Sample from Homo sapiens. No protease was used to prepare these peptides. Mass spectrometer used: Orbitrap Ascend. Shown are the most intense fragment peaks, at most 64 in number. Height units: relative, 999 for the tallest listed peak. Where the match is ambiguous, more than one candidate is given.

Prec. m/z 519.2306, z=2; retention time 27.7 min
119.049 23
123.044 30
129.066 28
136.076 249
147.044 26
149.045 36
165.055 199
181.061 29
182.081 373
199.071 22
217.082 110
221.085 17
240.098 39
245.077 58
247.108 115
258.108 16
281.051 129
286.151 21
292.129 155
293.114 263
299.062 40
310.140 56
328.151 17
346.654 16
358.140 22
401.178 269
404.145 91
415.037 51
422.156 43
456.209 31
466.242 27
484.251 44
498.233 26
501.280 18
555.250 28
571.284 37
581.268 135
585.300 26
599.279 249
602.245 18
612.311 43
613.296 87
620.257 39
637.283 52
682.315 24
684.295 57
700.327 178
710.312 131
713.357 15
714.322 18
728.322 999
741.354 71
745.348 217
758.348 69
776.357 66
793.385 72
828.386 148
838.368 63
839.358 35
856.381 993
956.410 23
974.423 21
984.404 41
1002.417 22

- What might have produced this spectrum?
  DERPTEQY
Confidence: 99%

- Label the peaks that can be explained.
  {"y(1)": 182.081, "y(2)": 310.140, "y(5)": 637.283, "y(6)": 793.385, "b(2)": 245.077, "b(3)": 401.178, "b(4)": 498.233, "b(5)": 599.279, "b(6)": 728.322, "b(7)": 856.381, "y(2)-H2O": 292.129, "y(2)-NH3": 293.114, "y(3)-NH3": 422.156, "y(5)-NH3": 620.257, "y(6)-NH3": 776.357, "b(5)-H2O": 581.268, "b(6)-H2O": 710.312, "b(7)-H2O": 838.368, "b(7)-NH3": 839.358, "a(2)": 217.082, "a(5)": 571.284, "a(6)": 700.327, "a(7)": 828.386, "int EQ-H2O": 240.098, "int EQ": 258.108, "int ER": 286.151, "int PTE": 328.151, "int PTEQ": 456.209, "int ERPT": 484.251, "imm. Y": 136.076}